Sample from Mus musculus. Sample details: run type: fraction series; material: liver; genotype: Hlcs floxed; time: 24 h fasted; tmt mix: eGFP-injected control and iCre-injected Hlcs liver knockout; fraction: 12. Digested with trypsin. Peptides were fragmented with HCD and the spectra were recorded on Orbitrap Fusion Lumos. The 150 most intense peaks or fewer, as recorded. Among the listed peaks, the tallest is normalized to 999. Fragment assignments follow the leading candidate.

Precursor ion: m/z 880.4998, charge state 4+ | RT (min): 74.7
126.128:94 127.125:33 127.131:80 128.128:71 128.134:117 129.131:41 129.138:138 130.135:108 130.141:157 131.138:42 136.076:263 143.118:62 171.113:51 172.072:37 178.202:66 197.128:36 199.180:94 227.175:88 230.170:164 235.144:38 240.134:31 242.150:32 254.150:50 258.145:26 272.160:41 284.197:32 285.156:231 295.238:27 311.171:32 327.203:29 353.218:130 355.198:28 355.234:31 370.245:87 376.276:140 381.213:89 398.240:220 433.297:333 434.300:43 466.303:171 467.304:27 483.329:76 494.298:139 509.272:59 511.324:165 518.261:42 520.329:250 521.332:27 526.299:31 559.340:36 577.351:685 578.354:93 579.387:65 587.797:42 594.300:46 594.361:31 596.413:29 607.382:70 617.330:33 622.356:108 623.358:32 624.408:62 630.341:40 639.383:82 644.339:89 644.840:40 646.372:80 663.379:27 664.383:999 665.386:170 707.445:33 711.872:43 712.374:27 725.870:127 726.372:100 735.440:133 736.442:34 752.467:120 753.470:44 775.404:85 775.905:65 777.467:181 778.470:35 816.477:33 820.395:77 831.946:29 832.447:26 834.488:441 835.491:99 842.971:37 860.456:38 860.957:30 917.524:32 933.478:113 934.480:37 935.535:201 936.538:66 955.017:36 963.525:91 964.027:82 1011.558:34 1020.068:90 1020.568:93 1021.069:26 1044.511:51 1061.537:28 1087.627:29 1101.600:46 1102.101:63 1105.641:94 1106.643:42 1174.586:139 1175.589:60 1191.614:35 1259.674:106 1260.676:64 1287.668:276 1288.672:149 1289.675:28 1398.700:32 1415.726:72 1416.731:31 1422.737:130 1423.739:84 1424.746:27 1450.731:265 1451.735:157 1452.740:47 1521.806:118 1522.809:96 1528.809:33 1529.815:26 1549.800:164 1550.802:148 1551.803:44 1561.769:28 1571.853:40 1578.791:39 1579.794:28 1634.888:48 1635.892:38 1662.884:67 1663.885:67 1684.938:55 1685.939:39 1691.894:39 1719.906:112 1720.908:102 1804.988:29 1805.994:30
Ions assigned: 376.276 y1, 433.297 y2, 520.329 y3, 577.351 y4, 664.383 y5, 777.467 y6, 834.488 y7, 935.535 y8, 1105.641 y10, 1087.627 y20^2+, 227.175 b2, 284.197 b3, 398.240 b4, 511.324 b5, 624.408 b6, 752.467 b7, 1571.853 b14, 1684.938 b15, 842.971 b15^2+, 963.525 b18^2+, 1020.068 b19^2+, 1101.600 b20^2+, 559.340 y4-H2O, 646.372 y5-H2O, 816.477 y7-H2O, 917.524 y8-H2O, 381.213 b4-NH3, 494.298 b5-NH3, 607.382 b6-NH3, 735.440 b7-NH3, 955.017 b18-NH3^2+, 1011.558 b19-NH3^2+, 199.180 a2, 370.245 a4, 483.329 a5, 596.413 a6, 143.118 int(LG-CO), 171.113 int(LG), 172.072 int(GN), 240.134 int(SGL-H2O), 242.150 int(LQ), 254.150 int(GLT-H2O), 258.145 int(SGL), 272.160 int(GLT), 285.156 int(LGN), 355.198 int(LPSG), 355.234 int(LLQ), 518.261 int(PSGLY), 594.300 int(PPNER), 617.330 int(PSGLYV), 136.076 Y immonium, 230.170 tag ion, 126.128 tag reporter, 127.125 tag reporter, 127.131 tag reporter, 128.128 tag reporter, 128.134 tag reporter, 129.131 tag reporter, 129.138 tag reporter, 130.135 tag reporter, 130.141 tag reporter, 131.138 tag reporter, 434.300 y2 13C, 521.332 y3 13C, 578.354 y4 13C, 665.386 y5 13C, 736.442 b7-NH3 13C, 753.470 b7 13C, 778.470 y6 13C, 835.491 y7 13C, 936.538 y8 13C, 964.027 b18^2+ 13C, 1020.568 b19^2+ 13C, 1021.069 b19^2+ 13C2, 1102.101 b20^2+ 13C, 1106.643 y10 13C, 1685.939 b15 13C
Assignment: ILGNLLQPPNERPELPSGLYVLGLTGISGSGK(tmt) 0.99
Modifications: a TMT 6/10/11-plex tag on K32
Molecular formula: C156[13C]4H265N40[15N]O47
Monoisotopic mass: 3517.9711 Da
Error: -0.3 ppm
Intensity explained: 62%
Backbone bonds with an ion: 21 of 31
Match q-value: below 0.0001
Protein match: Bifunctional coenzyme A synthase (Coasy, Q9DBL7)
Organism: Mus musculus
Neutral mass: 3517.970 Da